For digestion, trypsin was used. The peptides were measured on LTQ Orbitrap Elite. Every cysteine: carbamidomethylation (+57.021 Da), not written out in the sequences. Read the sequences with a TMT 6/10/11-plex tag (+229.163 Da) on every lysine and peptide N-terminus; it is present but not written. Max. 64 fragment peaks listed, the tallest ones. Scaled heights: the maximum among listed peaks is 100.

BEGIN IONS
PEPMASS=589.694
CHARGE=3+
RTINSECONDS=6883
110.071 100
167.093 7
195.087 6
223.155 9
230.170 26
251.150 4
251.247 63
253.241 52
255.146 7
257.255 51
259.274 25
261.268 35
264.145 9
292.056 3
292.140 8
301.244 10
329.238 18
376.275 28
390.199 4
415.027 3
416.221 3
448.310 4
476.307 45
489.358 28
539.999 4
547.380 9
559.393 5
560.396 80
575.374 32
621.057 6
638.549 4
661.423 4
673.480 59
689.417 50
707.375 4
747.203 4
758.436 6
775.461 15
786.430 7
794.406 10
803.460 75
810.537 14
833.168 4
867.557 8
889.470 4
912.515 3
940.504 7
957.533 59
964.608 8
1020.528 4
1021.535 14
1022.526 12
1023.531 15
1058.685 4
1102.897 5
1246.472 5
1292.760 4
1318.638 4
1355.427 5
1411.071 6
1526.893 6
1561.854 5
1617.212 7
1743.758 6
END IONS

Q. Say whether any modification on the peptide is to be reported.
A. No, none.

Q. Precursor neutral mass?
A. In daltons, 1766.060, from (m/z − 1.00728) × 3.

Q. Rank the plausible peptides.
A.
  VFVNNPGHLAIK (prob. 99%)

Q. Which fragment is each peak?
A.
- imm H, 110.07
- int. GH-CO, 167.09
- int. GH, 195.09
- int. HL-CO, 223.16
- tag ion, 230.17
- int. HL, 251.15
- int. PGH, 292.14
- a1, 301.24
- b1, 329.24
- y1, 376.28
- a2, 448.31
- b2, 476.31
- y2, 489.36
- a3, 547.38
- y3, 560.40
- b3, 575.37
- a4, 661.42
- y4, 673.48
- b4, 689.42
- a5, 775.46
- b5-NH3, 786.43
- b5, 803.46
- y5, 810.54
- y6, 867.56
- b7-NH3, 940.50
- b7, 957.53
- y7, 964.61

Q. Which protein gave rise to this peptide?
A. THD domain-containing protein (MGAL_10B066337, A0A8B6F0P1), residues 306 to 317.

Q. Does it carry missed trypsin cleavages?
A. It has none.